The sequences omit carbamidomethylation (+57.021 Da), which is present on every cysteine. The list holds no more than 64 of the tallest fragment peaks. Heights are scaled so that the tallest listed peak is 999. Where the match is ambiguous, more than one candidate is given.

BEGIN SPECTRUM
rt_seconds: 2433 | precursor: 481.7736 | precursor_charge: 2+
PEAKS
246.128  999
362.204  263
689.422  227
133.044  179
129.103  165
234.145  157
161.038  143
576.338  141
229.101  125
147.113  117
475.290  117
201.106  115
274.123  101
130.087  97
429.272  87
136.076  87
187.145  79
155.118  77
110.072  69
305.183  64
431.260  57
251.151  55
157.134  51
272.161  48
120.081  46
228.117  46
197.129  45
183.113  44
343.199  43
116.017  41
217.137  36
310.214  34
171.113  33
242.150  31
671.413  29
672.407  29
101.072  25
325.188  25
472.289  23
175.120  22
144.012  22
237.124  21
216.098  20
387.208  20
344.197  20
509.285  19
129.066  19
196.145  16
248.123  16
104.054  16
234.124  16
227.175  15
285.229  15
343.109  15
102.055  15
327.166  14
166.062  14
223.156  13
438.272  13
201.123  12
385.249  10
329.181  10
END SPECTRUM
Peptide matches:
1) CILTIGASK, probability 99%
Mods: only the fixed ones
Formula: C41H75N11O13S
Monoisotopic mass: 961.5267 Da
Mass error: +6.2 ppm
Explained intensity: 65%
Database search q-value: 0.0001
Order not shown by the fragments: C1-I2
Fragment ions: 101.072 (int(GA-CO)), 129.066 (int(GA)), 129.103 (y1-H2O), 130.087 (y1-NH3), 133.044 (a1), 147.113 (y1), 171.113 (int(IG)), 216.098 (int(GAS)), 227.175 (int(IL)), 234.145 (y2), 242.150 (int(IGA)), 246.128 (a2), 272.161 (int(TIG)), 274.123 (b2), 305.183 (y3), 329.181 (int(IGAS)), 343.199 (int(TIGA)), 344.197 (y4-H2O), 362.204 (y4), 385.249 (int(LTIG)), 387.208 (b3), 475.290 (y5), 576.338 (y6), 671.413 (y7-H2O), 689.422 (y7)

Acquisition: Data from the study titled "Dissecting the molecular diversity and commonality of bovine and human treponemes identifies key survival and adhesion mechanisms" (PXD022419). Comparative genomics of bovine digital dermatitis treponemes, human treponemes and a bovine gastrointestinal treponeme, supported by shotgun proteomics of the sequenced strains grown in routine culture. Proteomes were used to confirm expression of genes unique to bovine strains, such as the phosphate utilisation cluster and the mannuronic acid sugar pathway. The sample: organism: Treponema sp. T19; material: cell pellet. The peptides result from digestion with trypsin. Which instrument? Q Exactive.